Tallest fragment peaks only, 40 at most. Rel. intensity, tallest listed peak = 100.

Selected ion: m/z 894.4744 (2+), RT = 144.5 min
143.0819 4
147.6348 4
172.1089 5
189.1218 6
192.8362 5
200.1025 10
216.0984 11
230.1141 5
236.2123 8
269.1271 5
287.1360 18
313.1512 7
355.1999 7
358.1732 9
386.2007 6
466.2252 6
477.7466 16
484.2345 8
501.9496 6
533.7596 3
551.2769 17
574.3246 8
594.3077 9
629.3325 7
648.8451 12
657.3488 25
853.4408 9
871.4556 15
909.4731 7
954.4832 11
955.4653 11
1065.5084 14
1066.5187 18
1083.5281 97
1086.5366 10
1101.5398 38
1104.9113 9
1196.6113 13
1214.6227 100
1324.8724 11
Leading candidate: QASITQELTEIVSGAAAV
Confidence in the match: good
Mods: none | Monoisotopic mass: 1786.9313 Da | Bond coverage: 7 of 17 | Observed mass: 1786.934 Da | Order not fixed by the main ion series: Q1-A2, I4-Q6, E7-L8, T9-E10, V12-A16, A17-V18
Fragment annotation:
143.0819 4 int AA
147.6348 4 n/a
172.1089 5 a2
189.1218 6 y2
192.8362 5 n/a
200.1025 10 b2
216.0984 11 int SGA
230.1141 5 int TQ
236.2123 8 n/a
269.1271 5 b3-H2O
287.1360 18 b3
313.1512 7 n/a
355.1999 7 n/a
358.1732 9 n/a
386.2007 6 n/a
466.2252 6 n/a
477.7466 16 n/a
484.2345 8 b5-NH3
501.9496 6 n/a
533.7596 3 n/a
551.2769 17 n/a
574.3246 8 y7
594.3077 9 n/a
629.3325 7 b6
648.8451 12 n/a
657.3488 25 n/a
853.4408 9 b8-H2O
871.4556 15 b8
909.4731 7 n/a
954.4832 11 b9-H2O
955.4653 11 b9-NH3
1065.5084 14 n/a
1066.5187 18 n/a
1083.5281 97 b10-H2O
1086.5366 10 n/a
1101.5398 38 b10
1104.9113 9 n/a
1196.6113 13 b11-H2O
1214.6227 100 b11
1324.8724 11 n/a

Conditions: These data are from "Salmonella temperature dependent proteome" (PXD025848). Taxon: Salmonella enterica subsp. enterica serovar Typhimurium str. 14028S. Conditions of this sample: strain: 14028s (NCTC 12023); genotype: wild type; material: whole cell lysate; treatment: growth temperature 20 °C; medium: LB medium. The protein sample was treated with trypsin for digestion. Mass spectrometer used: Q Exactive.